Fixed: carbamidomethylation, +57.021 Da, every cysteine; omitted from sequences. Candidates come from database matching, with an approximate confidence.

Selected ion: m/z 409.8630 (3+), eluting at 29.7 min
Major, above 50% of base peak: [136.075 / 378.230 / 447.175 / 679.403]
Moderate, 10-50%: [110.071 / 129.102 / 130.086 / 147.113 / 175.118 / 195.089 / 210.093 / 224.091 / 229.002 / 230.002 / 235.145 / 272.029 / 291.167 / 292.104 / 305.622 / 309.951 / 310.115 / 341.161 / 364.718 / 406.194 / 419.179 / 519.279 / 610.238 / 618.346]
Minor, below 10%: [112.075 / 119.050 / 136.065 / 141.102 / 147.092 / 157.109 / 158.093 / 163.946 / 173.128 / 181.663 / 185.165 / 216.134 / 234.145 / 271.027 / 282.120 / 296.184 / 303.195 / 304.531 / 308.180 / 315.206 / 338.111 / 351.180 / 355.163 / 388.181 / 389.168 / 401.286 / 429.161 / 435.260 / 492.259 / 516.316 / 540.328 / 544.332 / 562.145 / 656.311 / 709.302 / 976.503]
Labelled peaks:
| m/z | ion |
|---|---|
| 147.113 | y1 +K |
| 234.145 | y2 +S |
| 291.167 | y3 +G |
| 406.194 | y4 +N[+0.9840] |
| 519.279 | y5 +L |
| 618.346 | y6 +V |
| 195.089 | b2 +HG |
| 310.115 | b3 +D |
| 447.175 | b4 +H |
| 224.091 | b4(2+) |
| 610.238 | b5 +Y |
| 305.622 | b5(2+) |
| 709.302 | b6 +V |
| 129.102 | y1-H2O |
| 130.086 | y1-NH3 |
| 216.134 | y2-H2O |
| 388.181 | y4-H2O |
| 389.168 | y4-NH3 |
| 292.104 | b3-H2O |
| 429.161 | b4-H2O |
| 282.120 | a3 |
| 419.179 | a4 |
| 110.071 | imm(H) |
| 136.075 | imm(Y) |
Interpretation: HGDHYVLN[+0.9840]GSK
Certainty: 99%
Chemical formula: C53H78N16O18; Calculated mass: 1226.5680 Da; Error: -0.7 ppm; Matched intensity: 53%; Bonds covered: 9 of 10; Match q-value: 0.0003; Protein: Probable acyl-CoA dehydrogenase FadE20 (fadE20, O33229); Observed mass: 1226.567 Da; Order taken from the database: H1-G2

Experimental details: The sample was sourced from Mycobacterium tuberculosis H37Rv. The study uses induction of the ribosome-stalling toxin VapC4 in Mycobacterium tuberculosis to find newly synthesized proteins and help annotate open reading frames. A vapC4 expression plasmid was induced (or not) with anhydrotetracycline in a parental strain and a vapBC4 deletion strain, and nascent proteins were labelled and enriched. Protease: trypsin. The instrument in this experiment was Orbitrap Eclipse.